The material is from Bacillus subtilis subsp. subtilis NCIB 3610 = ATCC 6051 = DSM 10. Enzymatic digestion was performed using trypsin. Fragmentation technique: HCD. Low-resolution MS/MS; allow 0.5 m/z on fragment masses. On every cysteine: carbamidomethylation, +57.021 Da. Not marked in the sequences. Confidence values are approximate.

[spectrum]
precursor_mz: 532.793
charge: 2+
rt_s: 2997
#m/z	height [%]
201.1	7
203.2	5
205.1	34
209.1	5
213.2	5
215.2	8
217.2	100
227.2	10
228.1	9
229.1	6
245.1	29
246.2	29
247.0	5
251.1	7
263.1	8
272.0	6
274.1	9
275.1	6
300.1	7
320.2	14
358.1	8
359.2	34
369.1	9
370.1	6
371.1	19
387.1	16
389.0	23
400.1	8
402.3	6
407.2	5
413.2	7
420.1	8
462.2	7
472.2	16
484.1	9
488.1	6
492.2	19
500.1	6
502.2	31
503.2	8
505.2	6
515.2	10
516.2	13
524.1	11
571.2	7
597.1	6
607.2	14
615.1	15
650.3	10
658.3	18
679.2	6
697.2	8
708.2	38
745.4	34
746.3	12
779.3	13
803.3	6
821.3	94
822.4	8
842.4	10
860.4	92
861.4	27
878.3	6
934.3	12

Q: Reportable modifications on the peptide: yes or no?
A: No, none to report.

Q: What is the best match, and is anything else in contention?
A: GFDSWIIVK - 99%

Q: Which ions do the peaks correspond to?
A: {"b2": 205.1, "y2": 246.2, "b3": 320.2, "y3": 359.2, "b4-H2O": 389.0, "b4": 407.2, "y4": 472.2, "y5": 658.3, "y6": 745.4, "y6 M+1": 746.3, "y7-H2O": 842.4, "y7": 860.4, "y7 M+1": 861.4}